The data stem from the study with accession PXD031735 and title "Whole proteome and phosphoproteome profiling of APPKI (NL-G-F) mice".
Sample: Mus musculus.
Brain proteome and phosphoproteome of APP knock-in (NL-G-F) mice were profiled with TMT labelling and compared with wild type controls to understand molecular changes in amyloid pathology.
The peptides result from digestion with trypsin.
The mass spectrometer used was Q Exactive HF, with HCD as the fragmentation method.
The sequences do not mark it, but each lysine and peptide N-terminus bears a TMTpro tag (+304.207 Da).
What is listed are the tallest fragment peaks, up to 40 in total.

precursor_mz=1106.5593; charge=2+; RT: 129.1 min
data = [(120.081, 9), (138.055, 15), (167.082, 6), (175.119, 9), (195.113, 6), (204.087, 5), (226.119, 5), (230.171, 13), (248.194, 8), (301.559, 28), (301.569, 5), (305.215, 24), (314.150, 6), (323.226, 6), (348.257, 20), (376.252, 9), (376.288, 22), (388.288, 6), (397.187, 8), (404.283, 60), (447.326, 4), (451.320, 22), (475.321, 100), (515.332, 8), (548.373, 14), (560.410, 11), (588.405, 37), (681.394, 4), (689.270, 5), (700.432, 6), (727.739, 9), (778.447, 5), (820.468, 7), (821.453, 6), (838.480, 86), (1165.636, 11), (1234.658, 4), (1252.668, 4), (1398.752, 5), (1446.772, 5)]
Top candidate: VAIPPS(ph)PFT(ph)PPELNLR, probable, 90%
Chemical formula: C90[13C]7H157N21[15N]2O31P2
Monoisotopic mass: 2211.1067 Da
Precursor mass error: -1.2 ppm
Intensity explained: 64%
Cleavages seen: 6 of 15
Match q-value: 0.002
Precursor neutral mass: 2211.104 Da
Fragment assignments:
- 120.081: imm. F
- 175.119: y1
- 195.113: int PP
- 305.215: whole tag
- 376.288: a1
- 404.283: b1
- 447.326: a2
- 475.321: b2
- 515.332: y4
- 560.410: a3
- 588.405: b3
- 820.468: y7-H2O
- 821.453: y7-NH3
- 838.480: y7
- 1165.636: y10-H3PO4